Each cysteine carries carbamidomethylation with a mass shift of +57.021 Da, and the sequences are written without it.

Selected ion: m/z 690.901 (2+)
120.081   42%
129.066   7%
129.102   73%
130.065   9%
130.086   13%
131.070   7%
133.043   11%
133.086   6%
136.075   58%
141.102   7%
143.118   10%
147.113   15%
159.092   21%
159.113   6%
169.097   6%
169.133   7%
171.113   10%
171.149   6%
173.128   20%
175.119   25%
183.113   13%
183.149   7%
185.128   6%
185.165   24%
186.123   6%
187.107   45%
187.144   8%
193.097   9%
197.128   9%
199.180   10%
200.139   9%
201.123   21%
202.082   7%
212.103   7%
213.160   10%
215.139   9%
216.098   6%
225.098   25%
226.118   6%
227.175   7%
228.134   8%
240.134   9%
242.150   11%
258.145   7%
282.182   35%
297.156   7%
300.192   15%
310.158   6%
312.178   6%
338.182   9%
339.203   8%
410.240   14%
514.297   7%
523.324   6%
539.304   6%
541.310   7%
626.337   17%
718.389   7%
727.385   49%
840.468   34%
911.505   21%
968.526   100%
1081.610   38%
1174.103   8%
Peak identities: 173.128 -> a2+, 175.119 -> y1+, 183.113 -> b2-H2O+, 201.123 -> b2+, 242.150 -> LGA internal, 282.182 -> b3-H2O+, 300.192 -> b3+, 312.178 -> y2+, 523.324 -> b6-H2O+, 539.304 -> y4+, 541.310 -> y10++, 626.337 -> y5+, 727.385 -> y6+, 840.468 -> y7+, 911.505 -> y8+, 968.526 -> y9+, 1081.610 -> y10+
Peptide: LSVLGAITSVQHR
Match probability: 0.99
Formula: C60H105N19O18; Bond coverage: 10 of 12; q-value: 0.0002; Protein match: Eukaryotic peptide chain release factor subunit 1 (eRF1, Q9VPH7); Neutral mass: 1379.787 Da

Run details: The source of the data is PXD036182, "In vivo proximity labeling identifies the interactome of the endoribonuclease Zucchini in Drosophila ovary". Organism of origin: Drosophila melanogaster. Experimental condition: material: ovary; genotype: transgenic Zucchini-TurboID; treatment: bait: Zucchini-TurboID; extract: streptavidin-enriched biotinylated peptides. Digestion protease: trypsin. The instrument in this experiment was Orbitrap Eclipse; ions were fragmented by HCD.